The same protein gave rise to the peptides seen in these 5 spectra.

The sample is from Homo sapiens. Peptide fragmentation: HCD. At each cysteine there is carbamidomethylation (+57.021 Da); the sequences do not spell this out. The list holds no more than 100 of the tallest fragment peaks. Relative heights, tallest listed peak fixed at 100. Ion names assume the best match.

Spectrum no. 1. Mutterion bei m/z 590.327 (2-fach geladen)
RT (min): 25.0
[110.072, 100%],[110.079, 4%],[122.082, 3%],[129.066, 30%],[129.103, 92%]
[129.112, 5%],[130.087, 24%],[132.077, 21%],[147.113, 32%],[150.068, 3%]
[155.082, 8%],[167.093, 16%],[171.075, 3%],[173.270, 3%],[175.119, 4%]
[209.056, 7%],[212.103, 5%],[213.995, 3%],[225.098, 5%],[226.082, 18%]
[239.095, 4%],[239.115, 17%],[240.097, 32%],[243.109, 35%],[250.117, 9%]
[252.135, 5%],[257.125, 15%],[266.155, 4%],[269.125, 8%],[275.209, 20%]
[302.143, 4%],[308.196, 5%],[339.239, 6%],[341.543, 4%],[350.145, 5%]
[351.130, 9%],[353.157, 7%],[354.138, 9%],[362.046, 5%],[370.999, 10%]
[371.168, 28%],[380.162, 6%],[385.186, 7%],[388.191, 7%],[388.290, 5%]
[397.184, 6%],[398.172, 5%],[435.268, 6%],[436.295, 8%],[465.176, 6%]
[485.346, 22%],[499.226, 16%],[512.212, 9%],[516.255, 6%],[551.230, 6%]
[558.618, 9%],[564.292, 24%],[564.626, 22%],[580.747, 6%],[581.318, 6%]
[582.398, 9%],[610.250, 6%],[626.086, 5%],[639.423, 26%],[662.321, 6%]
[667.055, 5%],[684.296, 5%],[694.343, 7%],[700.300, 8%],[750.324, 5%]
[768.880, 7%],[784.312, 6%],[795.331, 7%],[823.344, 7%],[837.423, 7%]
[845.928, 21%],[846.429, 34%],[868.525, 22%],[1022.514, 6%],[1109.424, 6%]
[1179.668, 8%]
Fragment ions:
147.113 y1 +K
275.209 y2 +K
388.290 y3 +L
485.346 y4 +P
582.398 y5 +P
639.423 y6 +G
868.525 y8 +TQ
129.103 y1-H2O
130.087 y1-NH3
581.318 prec-H2O 2+
252.135 internal GPP
308.196 internal PPL
339.239 internal PLK
436.295 internal PPLK
110.072 imm. H
Suggested sequence: SSHTQGPPLKK
Confidence in the match: firm

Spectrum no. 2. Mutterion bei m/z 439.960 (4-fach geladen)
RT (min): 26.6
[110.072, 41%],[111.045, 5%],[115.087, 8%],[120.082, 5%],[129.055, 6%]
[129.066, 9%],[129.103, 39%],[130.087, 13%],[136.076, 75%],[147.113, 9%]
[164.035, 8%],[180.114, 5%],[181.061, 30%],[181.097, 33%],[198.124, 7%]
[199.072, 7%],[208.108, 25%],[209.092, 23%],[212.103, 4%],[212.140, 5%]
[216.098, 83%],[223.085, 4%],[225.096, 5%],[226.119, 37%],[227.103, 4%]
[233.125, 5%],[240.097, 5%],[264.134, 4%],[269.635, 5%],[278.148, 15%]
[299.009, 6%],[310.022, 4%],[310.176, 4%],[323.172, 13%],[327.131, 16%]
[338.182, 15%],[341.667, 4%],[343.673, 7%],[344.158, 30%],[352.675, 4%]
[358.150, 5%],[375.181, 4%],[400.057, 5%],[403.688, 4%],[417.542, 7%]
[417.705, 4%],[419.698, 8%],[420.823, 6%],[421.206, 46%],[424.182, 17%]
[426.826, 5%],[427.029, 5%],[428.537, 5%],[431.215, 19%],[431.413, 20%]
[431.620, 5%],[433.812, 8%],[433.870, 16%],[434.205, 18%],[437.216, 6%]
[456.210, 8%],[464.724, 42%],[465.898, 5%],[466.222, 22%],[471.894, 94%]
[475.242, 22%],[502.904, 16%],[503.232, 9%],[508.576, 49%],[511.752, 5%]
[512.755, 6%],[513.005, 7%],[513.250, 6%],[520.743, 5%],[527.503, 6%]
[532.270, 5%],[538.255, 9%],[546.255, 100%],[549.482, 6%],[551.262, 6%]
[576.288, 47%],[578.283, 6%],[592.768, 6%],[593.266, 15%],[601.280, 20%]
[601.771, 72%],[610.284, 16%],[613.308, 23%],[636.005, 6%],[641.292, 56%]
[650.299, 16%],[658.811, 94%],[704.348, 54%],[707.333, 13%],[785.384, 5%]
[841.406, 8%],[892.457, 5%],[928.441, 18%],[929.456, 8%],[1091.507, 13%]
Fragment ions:
338.182 y2 +RY
475.242 y3 +H
576.288 y4 +T
704.348 y5 +Q
352.675 y5 2+
841.406 y6 +H
421.206 y6 2+
928.441 y7 +S
464.724 y7 2+
1091.507 y8 +Y
546.255 y8 2+
610.284 y9 2+ +Q
658.811 y10 2+ +P
707.333 y11 2+ +P
471.894 y11 3+
216.098 b2 +SQ
344.158 b3 +Q
538.255 b5 +PP
343.673 y5-H2O 2+
456.210 y7-NH3 2+
601.280 y9-H2O 2+
601.771 y9-NH3 2+
650.299 y10-NH3 2+
199.072 b2-NH3
327.131 b3-NH3
424.182 b4-NH3
198.124 internal QP-CO
225.096 internal SH
226.119 internal QP
323.172 internal QPP
110.072 imm. H
136.076 imm. Y
Suggested sequence: SQQPPQYSHQTHRY
Confidence in the match: firm

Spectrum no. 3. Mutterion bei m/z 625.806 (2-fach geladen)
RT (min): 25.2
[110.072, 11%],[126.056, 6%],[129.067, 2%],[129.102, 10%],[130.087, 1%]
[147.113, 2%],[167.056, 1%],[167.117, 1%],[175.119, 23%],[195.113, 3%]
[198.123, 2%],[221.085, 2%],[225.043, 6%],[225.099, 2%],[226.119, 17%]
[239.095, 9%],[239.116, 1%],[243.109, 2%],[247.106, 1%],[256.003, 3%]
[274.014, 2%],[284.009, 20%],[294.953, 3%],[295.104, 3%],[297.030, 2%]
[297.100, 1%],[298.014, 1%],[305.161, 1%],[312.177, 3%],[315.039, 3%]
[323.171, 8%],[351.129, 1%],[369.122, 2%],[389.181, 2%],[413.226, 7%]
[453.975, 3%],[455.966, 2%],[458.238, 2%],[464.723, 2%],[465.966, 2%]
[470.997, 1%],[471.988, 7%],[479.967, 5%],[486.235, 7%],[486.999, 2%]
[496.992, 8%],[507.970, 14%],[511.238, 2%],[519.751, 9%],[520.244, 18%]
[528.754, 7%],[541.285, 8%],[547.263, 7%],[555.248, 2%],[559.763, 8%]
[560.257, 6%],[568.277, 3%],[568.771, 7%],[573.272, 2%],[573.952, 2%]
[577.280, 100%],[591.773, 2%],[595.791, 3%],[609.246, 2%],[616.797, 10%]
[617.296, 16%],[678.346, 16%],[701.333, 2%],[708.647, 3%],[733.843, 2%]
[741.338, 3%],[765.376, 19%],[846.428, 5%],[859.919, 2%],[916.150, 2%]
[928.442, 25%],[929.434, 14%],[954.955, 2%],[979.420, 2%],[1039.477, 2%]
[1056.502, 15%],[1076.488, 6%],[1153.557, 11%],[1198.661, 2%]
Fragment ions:
175.119 y1 +R
312.177 y2 +H
413.226 y3 +T
541.285 y4 +Q
678.346 y5 +H
765.376 y6 +S
928.442 y7 +Y
464.723 y7 2+
1056.502 y8 +Q
528.754 y8 2+
1153.557 y9 +P
577.280 y9 2+
195.113 b2 +PP
323.171 b3 +Q
486.235 b4 +Y
573.272 b5 +S
1076.488 b9
1039.477 y8-NH3
519.751 y8-H2O 2+
520.244 y8-NH3 2+
568.277 y9-H2O 2+
568.771 y9-NH3 2+
305.161 b3-H2O
167.117 a2
458.238 a4
616.797 prec-H2O 2+
617.296 prec-NH3 2+
198.123 internal PQ-CO
225.099 internal SH
226.119 internal PQ
239.116 internal TH
389.181 internal PQY
741.338 internal PQYSHQ
110.072 imm. H
Suggested sequence: PPQYSHQTHR
Confidence in the match: firm

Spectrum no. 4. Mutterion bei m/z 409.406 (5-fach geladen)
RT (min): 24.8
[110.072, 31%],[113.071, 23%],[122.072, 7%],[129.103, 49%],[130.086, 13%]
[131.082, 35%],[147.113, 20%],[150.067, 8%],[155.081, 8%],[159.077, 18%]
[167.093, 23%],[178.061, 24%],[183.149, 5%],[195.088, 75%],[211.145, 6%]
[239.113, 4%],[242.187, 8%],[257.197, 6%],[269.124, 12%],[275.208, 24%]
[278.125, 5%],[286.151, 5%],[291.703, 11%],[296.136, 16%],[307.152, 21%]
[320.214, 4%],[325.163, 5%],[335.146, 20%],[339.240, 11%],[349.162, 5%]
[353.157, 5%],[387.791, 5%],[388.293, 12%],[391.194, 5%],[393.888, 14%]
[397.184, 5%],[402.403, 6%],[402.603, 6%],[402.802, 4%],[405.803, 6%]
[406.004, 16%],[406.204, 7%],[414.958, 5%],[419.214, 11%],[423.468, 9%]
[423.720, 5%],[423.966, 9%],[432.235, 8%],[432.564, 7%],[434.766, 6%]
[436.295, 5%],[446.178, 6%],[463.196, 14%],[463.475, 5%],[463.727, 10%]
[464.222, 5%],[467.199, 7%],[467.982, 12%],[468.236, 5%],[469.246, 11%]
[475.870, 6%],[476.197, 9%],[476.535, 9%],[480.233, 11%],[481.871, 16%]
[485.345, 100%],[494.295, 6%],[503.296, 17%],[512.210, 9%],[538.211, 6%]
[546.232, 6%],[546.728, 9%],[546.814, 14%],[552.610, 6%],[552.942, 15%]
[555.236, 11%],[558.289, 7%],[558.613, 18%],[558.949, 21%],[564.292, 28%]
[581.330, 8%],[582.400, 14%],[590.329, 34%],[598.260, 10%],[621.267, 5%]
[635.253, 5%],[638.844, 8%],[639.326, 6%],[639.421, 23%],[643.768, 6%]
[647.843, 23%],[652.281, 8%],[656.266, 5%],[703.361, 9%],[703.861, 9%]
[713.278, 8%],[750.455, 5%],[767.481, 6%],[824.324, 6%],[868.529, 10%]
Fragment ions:
147.113 y1 +K
275.208 y2 +K
388.293 y3 +L
485.345 y4 +P
582.400 y5 +P
291.703 y5 2+
639.421 y6 +G
320.214 y6 2+
767.481 y7 +Q
868.529 y8 +T
434.766 y8 2+
503.296 y9 2+ +H
546.814 y10 2+ +S
590.329 y11 2+ +S
393.888 y11 3+
647.843 y12 2+ +D
432.235 y12 3+
564.292 y16 3+
159.077 b2 +GT
353.157 b4 +GH
476.197 b10 2+
129.103 y1-H2O
130.086 y1-NH3
257.197 y2-H2O
750.455 y7-NH3
494.295 y9-H2O 2+
581.330 y11-H2O 2+
638.844 y12-H2O 2+
639.326 y12-NH3 2+
703.361 y13-NH3 2+
335.146 b4-H2O
467.199 b10-H2O 2+
131.082 a2
325.163 a4
405.803 prec-H2O 5+
406.004 prec-NH3 5+
155.081 internal PG
167.093 internal GH-CO
183.149 internal PL-CO
195.088 internal GH
211.145 internal PL
239.113 internal HT
242.187 internal LK
269.124 internal PGN
278.125 internal TGH-H2O
296.136 internal TGH
339.240 internal PLK
349.162 internal GHPG
397.184 internal PGNQ
436.295 internal PPLK
512.210 internal PGNQD
110.072 imm. H
406.204 prec-NH3 5+ 13C
703.861 y13-NH3 2+ 13C
Suggested sequence: GTGHPGNQDSSHTQGPPLKK
Confidence in the match: firm

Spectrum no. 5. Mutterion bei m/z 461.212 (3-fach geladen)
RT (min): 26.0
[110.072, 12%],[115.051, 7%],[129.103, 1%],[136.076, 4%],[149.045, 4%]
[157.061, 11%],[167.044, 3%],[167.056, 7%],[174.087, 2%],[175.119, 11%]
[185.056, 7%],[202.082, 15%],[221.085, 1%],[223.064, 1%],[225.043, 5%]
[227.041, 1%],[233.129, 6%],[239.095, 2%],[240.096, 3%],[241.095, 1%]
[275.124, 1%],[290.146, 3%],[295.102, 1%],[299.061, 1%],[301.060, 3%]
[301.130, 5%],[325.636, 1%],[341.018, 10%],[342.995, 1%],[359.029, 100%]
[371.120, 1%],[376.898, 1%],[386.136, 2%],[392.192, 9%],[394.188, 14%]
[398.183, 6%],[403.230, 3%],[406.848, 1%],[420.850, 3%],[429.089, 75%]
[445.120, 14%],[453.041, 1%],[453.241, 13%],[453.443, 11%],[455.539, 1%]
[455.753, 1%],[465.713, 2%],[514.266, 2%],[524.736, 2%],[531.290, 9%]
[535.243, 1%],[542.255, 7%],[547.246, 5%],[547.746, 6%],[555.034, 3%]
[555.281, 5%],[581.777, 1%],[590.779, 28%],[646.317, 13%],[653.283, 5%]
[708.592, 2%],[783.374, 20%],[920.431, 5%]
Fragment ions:
175.119 y1 +R
290.146 y2 +D
403.230 y3 +L
531.290 y4 +Q
646.317 y5 +D
783.374 y6 +H
392.192 y6 2+
920.431 y7 +H
542.255 y8 2+ +Y
590.779 y9 2+ +P
394.188 y9 3+
202.082 b2 +SN
514.266 y4-NH3
581.777 y9-H2O 2+
185.056 b2-NH3
174.087 a2
455.539 prec-NH3 3+
398.183 internal PYH
535.243 internal PYHH
110.072 imm. H
136.076 imm. Y
Suggested sequence: SNPYHHDQLDR
Confidence in the match: firm

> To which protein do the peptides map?
Cyclin-dependent kinase 8 (CDK8, P49336).

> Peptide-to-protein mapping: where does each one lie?
SNPYHHDQLDR (244-254), GTGHPGNQDSSHTQGPPLKK (384-403), SSHTQGPPLKK (393-403), SQQPPQYSHQTHRY (451-464), PPQYSHQTHR (454-463).

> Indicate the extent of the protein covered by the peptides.
10% of the protein: 45 of 464 residues.